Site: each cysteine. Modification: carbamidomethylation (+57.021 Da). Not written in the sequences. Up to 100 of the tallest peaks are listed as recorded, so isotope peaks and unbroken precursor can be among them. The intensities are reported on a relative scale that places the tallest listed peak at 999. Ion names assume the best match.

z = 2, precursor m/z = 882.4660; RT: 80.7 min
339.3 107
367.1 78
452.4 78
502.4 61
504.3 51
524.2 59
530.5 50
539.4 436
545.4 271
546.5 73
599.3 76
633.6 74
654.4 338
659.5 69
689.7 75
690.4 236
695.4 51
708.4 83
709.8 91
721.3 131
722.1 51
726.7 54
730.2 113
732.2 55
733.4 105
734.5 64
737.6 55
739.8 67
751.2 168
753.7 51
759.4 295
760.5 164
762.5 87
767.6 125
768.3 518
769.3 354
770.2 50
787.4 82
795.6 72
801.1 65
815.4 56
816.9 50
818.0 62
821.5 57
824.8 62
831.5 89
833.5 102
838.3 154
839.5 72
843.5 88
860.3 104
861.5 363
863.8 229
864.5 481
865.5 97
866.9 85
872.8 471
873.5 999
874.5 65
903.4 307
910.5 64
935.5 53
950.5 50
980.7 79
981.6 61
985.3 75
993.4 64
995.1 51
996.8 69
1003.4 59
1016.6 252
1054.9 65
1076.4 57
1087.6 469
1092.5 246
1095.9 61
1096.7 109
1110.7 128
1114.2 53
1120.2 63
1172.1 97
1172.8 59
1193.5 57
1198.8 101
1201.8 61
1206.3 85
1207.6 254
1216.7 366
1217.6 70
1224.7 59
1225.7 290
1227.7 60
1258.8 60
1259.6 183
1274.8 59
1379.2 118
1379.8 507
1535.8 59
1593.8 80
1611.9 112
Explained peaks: [(539.4, "y(4)+"), (654.4, "y(5)+ +D"), (903.4, "y(7)+ +K(+6)D"), (1016.6, "y(8)+ +L"), (1087.6, "y(9)+ +A"), (1216.7, "y(10)+ +E"), (1379.8, "y(11)+ +Y"), (690.4, "y(11)++"), (1535.8, "y(13)+ +GV"), (768.3, "y(13)++"), (818.0, "y(14)++ +V"), (861.5, "b(8)+"), (1110.7, "b(10)+ +K(+6)D"), (1225.7, "b(11)+ +D"), (1611.9, "b(14)+ +SWL"), (759.4, "y(13)-H2O++"), (843.5, "b(8)-H2O+"), (1092.5, "b(10)-H2O+"), (1207.6, "b(11)-H2O+"), (1593.8, "b(14)-H2O+"), (873.5, "p-H2O++"), (1217.6, "y(10)+ isotope")]
Best match: EVGVYEALK(+6)DDSWLK(+6)
Match probability: 99%
Monoisotopic mass: 1762.9180 Da | Explained intensity: 46% | Backbone bonds with an ion: 10 of 14 | Measured neutral mass: 1762.917 Da

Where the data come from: The sample was sourced from Mus musculus. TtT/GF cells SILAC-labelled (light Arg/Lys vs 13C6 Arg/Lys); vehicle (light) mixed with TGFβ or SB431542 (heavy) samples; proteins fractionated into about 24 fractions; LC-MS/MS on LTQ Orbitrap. Experimental condition: strain: TtT/GF; material: cultured cells; silac mix: vehicle (light) and TGFβ (heavy); fraction: fraction 3. Digestion enzyme: trypsin. The peptides were measured on LTQ Orbitrap. Low-resolution MS/MS; allow 0.5 m/z on fragment masses.